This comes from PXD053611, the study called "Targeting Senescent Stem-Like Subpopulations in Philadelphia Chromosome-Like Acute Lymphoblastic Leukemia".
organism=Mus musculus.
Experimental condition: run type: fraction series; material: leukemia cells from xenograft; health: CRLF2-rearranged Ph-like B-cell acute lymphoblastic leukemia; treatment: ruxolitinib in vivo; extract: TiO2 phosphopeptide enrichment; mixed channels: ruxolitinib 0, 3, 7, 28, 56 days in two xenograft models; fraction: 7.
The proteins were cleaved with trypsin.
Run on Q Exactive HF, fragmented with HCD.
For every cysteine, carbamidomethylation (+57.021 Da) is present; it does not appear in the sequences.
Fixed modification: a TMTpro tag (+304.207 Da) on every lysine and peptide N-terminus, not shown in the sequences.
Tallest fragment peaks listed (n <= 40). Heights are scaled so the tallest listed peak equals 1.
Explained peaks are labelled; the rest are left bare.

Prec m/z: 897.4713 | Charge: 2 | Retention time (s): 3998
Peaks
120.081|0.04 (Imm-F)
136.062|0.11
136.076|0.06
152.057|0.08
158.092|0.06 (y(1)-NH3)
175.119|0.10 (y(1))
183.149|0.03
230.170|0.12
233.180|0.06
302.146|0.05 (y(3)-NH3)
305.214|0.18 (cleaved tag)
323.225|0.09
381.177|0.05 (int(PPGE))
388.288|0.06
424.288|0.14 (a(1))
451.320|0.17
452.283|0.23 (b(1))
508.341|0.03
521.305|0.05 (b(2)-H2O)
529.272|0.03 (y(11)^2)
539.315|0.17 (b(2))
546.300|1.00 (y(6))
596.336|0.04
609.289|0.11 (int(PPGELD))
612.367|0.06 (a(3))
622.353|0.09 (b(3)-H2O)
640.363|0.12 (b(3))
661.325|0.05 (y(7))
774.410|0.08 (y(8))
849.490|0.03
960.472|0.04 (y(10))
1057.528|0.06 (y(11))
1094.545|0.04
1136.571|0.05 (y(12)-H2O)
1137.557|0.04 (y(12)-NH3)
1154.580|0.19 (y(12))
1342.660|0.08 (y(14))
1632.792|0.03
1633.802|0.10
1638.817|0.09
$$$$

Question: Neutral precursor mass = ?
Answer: 1792.928 Da. Working: subtract the proton mass 1.00728 from the m/z, then multiply by 2.

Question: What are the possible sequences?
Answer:
* FSTPPGELDGGISGR, 99%

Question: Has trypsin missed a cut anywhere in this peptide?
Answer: Missed cleavages: none.